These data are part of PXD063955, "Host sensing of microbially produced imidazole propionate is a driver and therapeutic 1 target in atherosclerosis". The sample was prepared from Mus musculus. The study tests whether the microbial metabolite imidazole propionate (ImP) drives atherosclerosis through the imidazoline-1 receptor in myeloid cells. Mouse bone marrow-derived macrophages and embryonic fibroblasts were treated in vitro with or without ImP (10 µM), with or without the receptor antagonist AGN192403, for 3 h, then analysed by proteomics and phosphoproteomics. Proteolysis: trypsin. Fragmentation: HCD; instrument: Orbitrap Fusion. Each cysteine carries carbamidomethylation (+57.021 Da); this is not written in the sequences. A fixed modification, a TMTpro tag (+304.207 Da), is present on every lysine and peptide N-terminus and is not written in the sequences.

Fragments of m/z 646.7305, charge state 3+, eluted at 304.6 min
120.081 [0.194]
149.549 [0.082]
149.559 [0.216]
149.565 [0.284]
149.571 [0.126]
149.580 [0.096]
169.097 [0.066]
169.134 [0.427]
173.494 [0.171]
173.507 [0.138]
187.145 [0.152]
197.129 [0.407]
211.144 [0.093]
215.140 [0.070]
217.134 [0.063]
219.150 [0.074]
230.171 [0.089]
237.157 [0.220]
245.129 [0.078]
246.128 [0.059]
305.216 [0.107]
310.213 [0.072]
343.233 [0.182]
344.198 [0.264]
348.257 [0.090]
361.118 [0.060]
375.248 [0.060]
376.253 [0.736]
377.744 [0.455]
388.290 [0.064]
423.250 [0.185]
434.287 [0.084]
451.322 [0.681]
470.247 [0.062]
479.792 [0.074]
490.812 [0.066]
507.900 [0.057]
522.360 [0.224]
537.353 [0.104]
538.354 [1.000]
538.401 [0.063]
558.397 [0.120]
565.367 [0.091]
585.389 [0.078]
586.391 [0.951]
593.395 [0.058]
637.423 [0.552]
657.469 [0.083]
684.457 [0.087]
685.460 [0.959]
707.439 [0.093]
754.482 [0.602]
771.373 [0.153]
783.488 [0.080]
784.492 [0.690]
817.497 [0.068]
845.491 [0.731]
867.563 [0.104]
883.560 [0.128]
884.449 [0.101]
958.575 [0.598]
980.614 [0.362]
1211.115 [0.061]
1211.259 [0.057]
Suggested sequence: APLVCLPVFVSK (confident)
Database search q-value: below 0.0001 | Order not fixed by the main ion series: P2-L3
Peak identities: 120.081 F immonium, 169.134 int PV-CO, 197.129 int PV, 211.144 int PL, 305.216 tag ion, 310.213 y3-H2O++, 344.198 int PVF, 348.257 a1, 376.253 b1, 451.322 y1, 470.247 int PLVC, 490.812 y6++, 538.354 y2, 558.397 a3, 586.391 b3, 637.423 y3, 657.469 a4, 685.460 b4, 784.492 y4, 817.497 a5, 845.491 b5, 883.560 y5, 958.575 b6, 980.614 y6